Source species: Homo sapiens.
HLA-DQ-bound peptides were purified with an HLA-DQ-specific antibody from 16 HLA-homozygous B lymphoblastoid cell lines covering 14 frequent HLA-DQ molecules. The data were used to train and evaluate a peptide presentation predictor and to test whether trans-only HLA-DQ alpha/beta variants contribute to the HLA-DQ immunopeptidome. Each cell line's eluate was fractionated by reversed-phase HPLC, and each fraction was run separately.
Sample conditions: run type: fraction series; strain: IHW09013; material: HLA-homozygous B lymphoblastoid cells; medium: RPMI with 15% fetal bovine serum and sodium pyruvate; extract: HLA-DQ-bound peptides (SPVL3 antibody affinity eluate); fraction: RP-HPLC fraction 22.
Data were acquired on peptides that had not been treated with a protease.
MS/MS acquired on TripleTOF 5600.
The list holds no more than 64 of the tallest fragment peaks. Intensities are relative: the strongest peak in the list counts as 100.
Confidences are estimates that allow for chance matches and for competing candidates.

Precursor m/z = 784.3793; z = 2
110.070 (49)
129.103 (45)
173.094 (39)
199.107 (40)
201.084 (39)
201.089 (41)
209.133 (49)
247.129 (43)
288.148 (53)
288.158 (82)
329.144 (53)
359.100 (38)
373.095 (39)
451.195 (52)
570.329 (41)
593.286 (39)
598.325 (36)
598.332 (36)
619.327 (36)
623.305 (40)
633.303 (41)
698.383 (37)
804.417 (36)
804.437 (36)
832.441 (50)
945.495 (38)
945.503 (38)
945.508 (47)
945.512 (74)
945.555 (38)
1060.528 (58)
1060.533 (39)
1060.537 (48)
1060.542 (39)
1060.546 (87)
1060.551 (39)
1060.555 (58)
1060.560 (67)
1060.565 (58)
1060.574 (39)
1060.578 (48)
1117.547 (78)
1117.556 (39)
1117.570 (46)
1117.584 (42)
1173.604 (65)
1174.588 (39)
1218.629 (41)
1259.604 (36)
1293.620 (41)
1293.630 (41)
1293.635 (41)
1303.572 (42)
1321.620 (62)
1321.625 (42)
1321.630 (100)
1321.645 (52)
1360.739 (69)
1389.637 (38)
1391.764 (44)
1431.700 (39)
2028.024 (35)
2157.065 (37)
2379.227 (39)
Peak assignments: 247.129 = y2 +VE, 451.195 = y4 +TC, 201.089 = b2 +AE, 329.144 = b3 +Q, 598.332 = b5 +LR, 832.441 = b7 +AY, 945.512 = b8 +L, 1060.542 = b9 +D, 1117.570 = b10 +G, 1218.629 = b11 +T, 1321.620 = b12 +C, 1303.572 = b12-H2O, 173.094 = a2, 570.329 = a5, 804.437 = a7, 1293.630 = a12
Sequence: AEQLRAYLDGTCVE
Estimated confidence: almost certain
Modifications: none; Theoretical neutral mass: 1566.7348 Da; Backbone bonds with an ion: 9 of 13; Precursor neutral mass: 1566.744 Da